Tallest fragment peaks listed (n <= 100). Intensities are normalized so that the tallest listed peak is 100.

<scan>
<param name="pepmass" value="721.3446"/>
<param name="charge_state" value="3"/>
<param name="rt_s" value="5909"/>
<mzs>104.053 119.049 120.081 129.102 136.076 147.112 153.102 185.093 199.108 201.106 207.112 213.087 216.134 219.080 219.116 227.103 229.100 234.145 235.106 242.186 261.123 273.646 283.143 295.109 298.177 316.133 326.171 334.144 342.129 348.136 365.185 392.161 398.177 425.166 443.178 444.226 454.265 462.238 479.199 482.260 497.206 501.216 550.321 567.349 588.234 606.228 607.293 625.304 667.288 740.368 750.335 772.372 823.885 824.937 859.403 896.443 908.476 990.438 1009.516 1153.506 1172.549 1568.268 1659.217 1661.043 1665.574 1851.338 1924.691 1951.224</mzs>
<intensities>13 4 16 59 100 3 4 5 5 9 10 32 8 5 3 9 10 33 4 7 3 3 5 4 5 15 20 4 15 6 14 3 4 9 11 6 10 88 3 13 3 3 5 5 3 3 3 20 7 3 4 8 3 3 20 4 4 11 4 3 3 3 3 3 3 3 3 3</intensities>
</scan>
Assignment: LKPDIPEDTYMSFYPMSK (confidence 0.99)
Mods: none
Mass error: +0.4 ppm
Explained intensity: 83%
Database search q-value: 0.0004
Neutral mass: 2161.012 Da
Residues whose order the peaks leave open: L1-K2, P3-D4, P6-D8
Peak annotations: 147.112 [y1], 234.145 [y2], 365.185 [y3], 462.238 [y4], 625.304 [y5], 772.372 [y6], 859.403 [y7], 990.438 [y8], 1153.506 [y9], 242.186 [b2], 454.265 [b4], 567.349 [b5], 908.476 [b8], 1009.516 [b9], 129.102 [y1-H2O], 216.134 [y2-H2O], 444.226 [y4-H2O], 607.293 [y5-H2O], 550.321 [b5-NH3], 185.093 [internal PD-CO], 199.108 [internal PE-CO], 201.106 [internal PM-CO], 207.112 [internal SF-CO], 213.087 [internal PD], 219.080 [internal MS], 227.103 [internal PE], 229.100 [internal PM], 235.106 [internal SF], 261.123 [internal YP], 295.109 [internal YM], 316.133 [internal PMS], 326.171 [internal PDI], 342.129 [internal PED], 392.161 [internal YPM], 443.178 [internal PEDT], 479.199 [internal YPMS], 104.053 [immonium M], 120.081 [immonium F], 136.076 [immonium Y]

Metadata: Species: Haloferax volcanii. Conditions of this sample: material: cytoplasmic extract, nickel affinity eluate; extract: His6-tag co-affinity isolation, tryptic digest. Proteolysis was carried out with trypsin. Data were collected with HCD fragmentation on LTQ Orbitrap Velos.